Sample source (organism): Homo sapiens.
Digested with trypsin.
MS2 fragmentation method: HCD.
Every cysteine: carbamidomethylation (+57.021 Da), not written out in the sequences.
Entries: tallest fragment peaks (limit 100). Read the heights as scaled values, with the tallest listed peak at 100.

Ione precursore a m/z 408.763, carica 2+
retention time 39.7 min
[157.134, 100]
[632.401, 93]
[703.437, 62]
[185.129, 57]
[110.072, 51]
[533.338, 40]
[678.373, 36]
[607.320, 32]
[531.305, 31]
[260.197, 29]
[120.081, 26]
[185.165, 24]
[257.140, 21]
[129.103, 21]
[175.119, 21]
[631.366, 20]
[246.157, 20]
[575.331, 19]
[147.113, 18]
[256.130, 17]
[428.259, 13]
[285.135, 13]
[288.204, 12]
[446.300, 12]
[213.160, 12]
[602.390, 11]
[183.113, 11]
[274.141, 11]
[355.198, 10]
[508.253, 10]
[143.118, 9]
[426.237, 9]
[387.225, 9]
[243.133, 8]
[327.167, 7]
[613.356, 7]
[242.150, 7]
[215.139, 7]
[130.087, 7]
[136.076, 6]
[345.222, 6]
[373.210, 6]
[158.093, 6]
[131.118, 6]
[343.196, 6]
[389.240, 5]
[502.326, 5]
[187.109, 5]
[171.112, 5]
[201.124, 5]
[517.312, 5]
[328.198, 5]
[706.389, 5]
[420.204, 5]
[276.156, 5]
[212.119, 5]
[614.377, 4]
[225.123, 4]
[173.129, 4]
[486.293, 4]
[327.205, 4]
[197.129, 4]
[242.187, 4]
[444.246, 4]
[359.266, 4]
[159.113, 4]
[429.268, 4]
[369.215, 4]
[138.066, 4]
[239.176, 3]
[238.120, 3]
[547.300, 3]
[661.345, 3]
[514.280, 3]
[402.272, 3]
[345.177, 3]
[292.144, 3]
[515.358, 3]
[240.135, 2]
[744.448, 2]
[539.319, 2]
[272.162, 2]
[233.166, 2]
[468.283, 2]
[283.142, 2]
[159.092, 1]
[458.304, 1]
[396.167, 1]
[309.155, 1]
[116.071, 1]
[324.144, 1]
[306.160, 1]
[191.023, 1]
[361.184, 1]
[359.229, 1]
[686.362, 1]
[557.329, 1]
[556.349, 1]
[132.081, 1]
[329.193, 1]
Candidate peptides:
  LAVSSVLK [99%]
PTMs: none
Formula: C37H69N9O11
Monoisotopic mass: 815.5117 Da
Backbone bonds with an ion: 6 of 7
From protein: Protocadherin Fat 4 (FAT4, Q6V0I7)
Position in protein: 3821-3828
Protein's organism: Homo sapiens
Stretches of unproven order: V3-S4
Explained peaks:
ion	m/z
y1-H2O	129.103
y1-NH3	130.087
y1	147.113
a2	157.134
b2	185.129
y4-NH3 2+	215.139
y2-H2O	242.187
VSS-H2O internal	256.130
y2	260.197
VSS internal	274.141
AVSS internal	345.177
y3	359.266
VSSV internal	373.210
SSVL internal	387.225
y4-NH3	429.268
y4	446.300
b6-H2O	539.319
b6	557.329
y6	632.401
y7	703.437